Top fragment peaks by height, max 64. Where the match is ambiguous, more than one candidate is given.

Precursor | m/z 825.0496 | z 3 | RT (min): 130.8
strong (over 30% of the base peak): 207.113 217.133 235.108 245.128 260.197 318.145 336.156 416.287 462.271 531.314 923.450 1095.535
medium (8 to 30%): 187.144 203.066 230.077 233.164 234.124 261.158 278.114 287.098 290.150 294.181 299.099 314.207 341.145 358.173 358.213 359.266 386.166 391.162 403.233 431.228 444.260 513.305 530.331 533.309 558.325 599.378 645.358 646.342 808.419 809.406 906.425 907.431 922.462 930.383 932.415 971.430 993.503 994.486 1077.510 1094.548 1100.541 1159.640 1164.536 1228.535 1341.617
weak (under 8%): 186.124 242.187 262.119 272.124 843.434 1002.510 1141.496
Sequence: SFTIGDNVDSDNITANYDN[Deamidated]GVLK (0.95)
Modifications: deamidation on N19
Molecular formula: C105H161N27O42
Calculated mass: 2472.1292 Da
Share of listed intensity explained: 47%
Bond coverage: 11 of 22
Protein: Heat shock protein, Hsp20 family (CT1970, Q8KB28)
Position in protein: 101-123
Taxon: Chlorobaculum tepidum
Measured neutral mass: 2472.127 Da
Annotation: 260.197: y2, 359.266: y3, 416.287: y4, 531.314: y5, 646.342: y6, 809.406: y7, 923.450: y8, 994.486: y9, 1095.535: y10, 235.108: b2, 336.156: b3, 242.187: y2-H2O, 906.425: y8-NH3, 318.145: b3-H2O, 431.228: b4-H2O, 207.113: a2, 203.066: int DS, 230.077: int DN, 272.124: int N[Deamidated]GV, 278.114: int NY, 287.098: int GDN, 386.166: int GDNV

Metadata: The sample comes from Chlorobaculum tepidum TLS. Sample conditions: material: whole cell lysate; time: 40 hours post incubation. Proteins were digested with trypsin. Precursors were fragmented using HCD.